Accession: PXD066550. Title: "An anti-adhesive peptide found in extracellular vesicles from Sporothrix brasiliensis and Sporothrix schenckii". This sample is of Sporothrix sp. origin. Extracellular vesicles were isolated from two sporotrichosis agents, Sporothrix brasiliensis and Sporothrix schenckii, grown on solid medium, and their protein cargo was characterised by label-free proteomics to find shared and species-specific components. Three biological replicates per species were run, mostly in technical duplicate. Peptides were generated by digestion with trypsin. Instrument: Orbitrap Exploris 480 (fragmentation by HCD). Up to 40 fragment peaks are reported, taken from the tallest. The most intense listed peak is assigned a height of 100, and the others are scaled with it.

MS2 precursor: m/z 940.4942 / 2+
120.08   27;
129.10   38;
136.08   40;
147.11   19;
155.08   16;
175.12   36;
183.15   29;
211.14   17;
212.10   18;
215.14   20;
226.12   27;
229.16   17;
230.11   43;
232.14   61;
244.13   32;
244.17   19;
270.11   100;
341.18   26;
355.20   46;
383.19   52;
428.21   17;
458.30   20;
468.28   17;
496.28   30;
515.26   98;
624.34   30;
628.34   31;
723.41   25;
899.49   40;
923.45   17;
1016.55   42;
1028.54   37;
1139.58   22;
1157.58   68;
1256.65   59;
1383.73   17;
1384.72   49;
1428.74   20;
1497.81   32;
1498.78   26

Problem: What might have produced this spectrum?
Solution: PGDILQVEEGTIIPADGR (prob. 99%)

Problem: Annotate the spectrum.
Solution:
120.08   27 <unknown>;
129.10   38 <unknown>;
136.08   40 <unknown>;
147.11   19 <unknown>;
155.08   16 <b2>;
175.12   36 <y1>;
183.15   29 <internal IP-CO>;
211.14   17 <internal IP>;
212.10   18 <unknown>;
215.14   20 <internal TI>;
226.12   27 <unknown>;
229.16   17 <unknown>;
230.11   43 <unknown>;
232.14   61 <y2>;
244.13   32 <unknown>;
244.17   19 <unknown>;
270.11   100 <b3>;
341.18   26 <unknown>;
355.20   46 <a4>;
383.19   52 <b4>;
428.21   17 <unknown>;
458.30   20 <unknown>;
468.28   17 <a5>;
496.28   30 <b5>;
515.26   98 <y5>;
624.34   30 <b6>;
628.34   31 <y6>;
723.41   25 <b7>;
899.49   40 <y9>;
923.45   17 <unknown>;
1016.55   42 <unknown>;
1028.54   37 <y10>;
1139.58   22 <unknown>;
1157.58   68 <y11>;
1256.65   59 <y12>;
1383.73   17 <unknown>;
1384.72   49 <y13>;
1428.74   20 <unknown>;
1497.81   32 <y14>;
1498.78   26 <unknown>

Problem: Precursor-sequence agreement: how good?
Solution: By calculation the m/z is 940.4916, which means an error of +2.7 ppm.

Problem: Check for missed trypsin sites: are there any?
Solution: No.